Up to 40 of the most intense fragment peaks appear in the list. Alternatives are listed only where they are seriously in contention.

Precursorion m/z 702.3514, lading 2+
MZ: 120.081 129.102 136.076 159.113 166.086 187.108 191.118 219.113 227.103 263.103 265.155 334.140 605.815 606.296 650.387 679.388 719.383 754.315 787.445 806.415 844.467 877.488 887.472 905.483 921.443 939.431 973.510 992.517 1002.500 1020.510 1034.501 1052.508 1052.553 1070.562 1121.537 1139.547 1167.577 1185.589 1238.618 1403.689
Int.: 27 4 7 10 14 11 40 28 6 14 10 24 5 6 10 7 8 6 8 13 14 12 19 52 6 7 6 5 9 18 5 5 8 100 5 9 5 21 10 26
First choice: AFDPEGHGKISVF (high)
Modifications: none; Intensity explained: 73%; Cleavages seen: 10 of 12; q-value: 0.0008; Protein match: Dystrobrevin alpha (DTNA, Q9Y4J8); Protein's organism: Homo sapiens; Observed mass: 1402.688 Da
Peaks accounted for:
F immonium: 120.081
SV-CO internal: 159.113
y1: 166.086
SV internal: 187.108
a2: 191.118
b2: 219.113
PE internal: 227.103
FD internal: 263.103
y2: 265.155
b3: 334.140
PEGHGK internal: 606.296
y6: 650.387
b7: 754.315
y7: 787.445
y8: 844.467
b9: 939.431
y9: 973.510
b10-H2O: 1034.501
b10: 1052.508
y10-H2O: 1052.553
y10: 1070.562
b11-H2O: 1121.537
b11: 1139.547
y11-H2O: 1167.577
y11: 1185.589
b12: 1238.618
precursor: 1403.689

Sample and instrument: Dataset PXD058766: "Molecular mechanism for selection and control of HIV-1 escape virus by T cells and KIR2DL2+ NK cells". Organisms in this study: Homo sapiens and Human immunodeficiency virus 1. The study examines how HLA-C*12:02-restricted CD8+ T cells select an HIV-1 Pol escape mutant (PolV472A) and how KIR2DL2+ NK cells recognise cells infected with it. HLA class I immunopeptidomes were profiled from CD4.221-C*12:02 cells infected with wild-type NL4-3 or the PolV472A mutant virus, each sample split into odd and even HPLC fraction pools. Sample details: strain: CD4.221-C*12:02; material: B lymphoblastoid cells; treatment: HIV-1 NL4-3 PolV472A infection; genotype: virus Pol V472A mutant; time: 3 days post infection; extract: HLA class I peptides (W6/32 immunoprecipitation); fraction: odd fraction pool. The peptides were not produced by a protease digestion step. What were the spectra measured on? Q Exactive HF.